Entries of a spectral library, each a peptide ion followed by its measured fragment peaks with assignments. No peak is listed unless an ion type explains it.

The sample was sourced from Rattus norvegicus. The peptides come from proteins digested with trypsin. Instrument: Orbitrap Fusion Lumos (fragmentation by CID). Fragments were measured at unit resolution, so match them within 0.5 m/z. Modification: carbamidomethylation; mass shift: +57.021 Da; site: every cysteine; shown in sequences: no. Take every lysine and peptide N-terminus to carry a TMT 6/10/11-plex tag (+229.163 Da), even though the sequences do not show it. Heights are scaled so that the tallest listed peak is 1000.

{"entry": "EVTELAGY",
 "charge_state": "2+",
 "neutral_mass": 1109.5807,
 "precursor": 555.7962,
 "mz_array": [872.50, 546.82, 929.53, 801.44, 239.12, 182.14, 310.17, 688.40, 534.19, 423.26, 873.49, 458.32, 653.34, 930.49, 802.37, 783.42, 424.44, 689.34],
 "intensity_array": [1000, 930, 643, 411, 378, 154, 149, 135, 103, 85, 56, 55, 40, 38, 31, 30, 22, 22],
 "ann": ["b6+", "parent-H2O++", "b7+", "b5+", "y2+", "y1+", "y3+", "b4+", "y5-H2O+", "y4+", "b6+ M+1", "b2+", "y6+", "b7+ M+1", "b5+ M+1", "b5-H2O+", "y4+ M+1", "b4+ M+1"]}
Match confidence: very strong, 99%

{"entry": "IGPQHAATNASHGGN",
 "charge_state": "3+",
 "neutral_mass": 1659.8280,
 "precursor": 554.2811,
 "mz_array": [548.55, 417.31, 381.71, 625.32, 828.34, 452.78, 491.28, 757.31, 899.38, 518.80, 472.39, 595.94, 707.99, 630.44, 471.18, 829.28, 503.35, 764.97, 656.25, 626.34, 758.30, 900.33, 736.41, 384.22, 400.22, 762.37, 247.13],
 "intensity_array": [1000, 896, 648, 458, 440, 435, 208, 197, 193, 154, 151, 148, 122, 116, 110, 97, 96, 94, 77, 77, 65, 63, 41, 39, 36, 31, 25],
 "ann": ["parent-H2O+++", "b6++", "b5++", "b4+", "y9+", "b7++", "b13+++", "y8+", "y10+", "y11++", "b12+++", "b10++", "b12++", "b11-H2O++", "y5+", "y9+ M+1", "b8++", "b14++", "y7+", "b4+ M+1", "y8+ M+1", "y10+ M+1", "b13++", "y4+", "b2+", "b5+", "y3+"]}
Match confidence: very strong, 99%

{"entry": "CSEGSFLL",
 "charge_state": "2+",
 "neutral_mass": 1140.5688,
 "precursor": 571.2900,
 "mz_array": [897.41, 562.19, 449.15, 245.19, 1010.51, 750.23, 898.53],
 "intensity_array": [1000, 750, 375, 121, 89, 73, 44],
 "ann": ["b6+", "parent-H2O++", "a2+", "y2+", "b7+", "b5+", "b6+ M+1"]}
Match confidence: very strong, 99%